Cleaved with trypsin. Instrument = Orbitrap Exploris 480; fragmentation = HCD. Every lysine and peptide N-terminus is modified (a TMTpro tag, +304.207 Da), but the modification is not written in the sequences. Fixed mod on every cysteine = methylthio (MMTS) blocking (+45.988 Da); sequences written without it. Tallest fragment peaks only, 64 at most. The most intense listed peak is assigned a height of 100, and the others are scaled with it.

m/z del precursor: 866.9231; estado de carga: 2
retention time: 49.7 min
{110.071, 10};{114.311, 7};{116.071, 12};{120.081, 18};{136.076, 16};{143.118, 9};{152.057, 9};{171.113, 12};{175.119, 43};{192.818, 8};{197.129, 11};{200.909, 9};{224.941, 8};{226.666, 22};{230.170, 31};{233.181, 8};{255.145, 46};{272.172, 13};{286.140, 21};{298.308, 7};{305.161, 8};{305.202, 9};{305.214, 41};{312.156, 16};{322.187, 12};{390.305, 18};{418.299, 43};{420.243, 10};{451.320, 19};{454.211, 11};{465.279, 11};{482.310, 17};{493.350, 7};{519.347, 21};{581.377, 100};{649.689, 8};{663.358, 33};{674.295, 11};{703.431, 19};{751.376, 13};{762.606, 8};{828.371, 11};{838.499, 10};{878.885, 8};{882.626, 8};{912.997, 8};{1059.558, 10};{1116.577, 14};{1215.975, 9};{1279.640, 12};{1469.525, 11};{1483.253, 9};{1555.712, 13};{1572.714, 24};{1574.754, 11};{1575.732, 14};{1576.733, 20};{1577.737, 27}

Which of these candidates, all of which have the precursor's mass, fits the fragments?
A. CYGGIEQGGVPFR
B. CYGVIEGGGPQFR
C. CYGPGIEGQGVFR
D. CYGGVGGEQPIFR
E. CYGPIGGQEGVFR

The answer is C.

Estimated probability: 99%
Matched peaks:
m/z 175.119: y1+
m/z 322.187: y2+
m/z 663.358: y6+
m/z 1059.558: y10+
m/z 1116.577: y11+
m/z 1279.640: y12+
m/z 454.211: b1+
m/z 674.295: b3+
m/z 828.371: b5+
m/z 305.161: y2-NH3+
m/z 120.081: immonium F
m/z 136.076: immonium Y
m/z 305.214: cleaved tag